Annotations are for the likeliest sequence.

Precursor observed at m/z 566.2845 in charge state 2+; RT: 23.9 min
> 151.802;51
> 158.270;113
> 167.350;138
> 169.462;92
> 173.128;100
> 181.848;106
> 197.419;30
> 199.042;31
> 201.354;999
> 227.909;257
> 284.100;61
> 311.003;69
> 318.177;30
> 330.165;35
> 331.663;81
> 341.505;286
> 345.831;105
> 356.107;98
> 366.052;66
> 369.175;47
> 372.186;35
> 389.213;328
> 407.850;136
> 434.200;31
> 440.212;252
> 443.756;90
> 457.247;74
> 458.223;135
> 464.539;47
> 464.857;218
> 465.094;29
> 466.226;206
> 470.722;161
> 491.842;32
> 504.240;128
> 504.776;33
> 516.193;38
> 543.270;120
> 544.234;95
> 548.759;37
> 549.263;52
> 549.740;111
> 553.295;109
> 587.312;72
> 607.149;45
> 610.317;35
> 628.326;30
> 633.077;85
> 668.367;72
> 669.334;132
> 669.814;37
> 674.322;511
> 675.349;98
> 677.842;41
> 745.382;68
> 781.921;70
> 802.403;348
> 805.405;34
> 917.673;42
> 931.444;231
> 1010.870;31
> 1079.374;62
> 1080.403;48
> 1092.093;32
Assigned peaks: 318.177 y3 +NGK | 389.213 y4 +A | 504.240 y5 +D | 745.382 y8 +ALG | 802.403 y9 +G | 931.444 y10 +Q(+0.98) | 466.226 y10++ | 330.165 b3 +SLQ(+0.98) | 458.223 b5 +GA | 628.326 b7 +LG | 372.186 y4-NH3 | 544.234 y6-NH3 | 369.175 b4-H2O | 440.212 b5-H2O | 553.295 b6-H2O | 610.317 b7-H2O | 173.128 a2
Match: SLQ(+0.98)GALGDANGK (near certain, 99%)
Modified residues: deamidation on Q3 | Chemical formula: C46H78N14O19 | Theoretical neutral mass: 1130.5568 Da | Precursor mass error: -2.0 ppm | Backbone bonds with an ion: 7 of 11 | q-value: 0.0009 | Organism: Bombyx mori | Order not shown by the fragments: S1-L2, L6-G7, N10-K12

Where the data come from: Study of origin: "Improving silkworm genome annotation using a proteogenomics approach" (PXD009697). The sample comes from Bombyx mori. The enzyme used for digestion was trypsin. MS instrument: LTQ Orbitrap.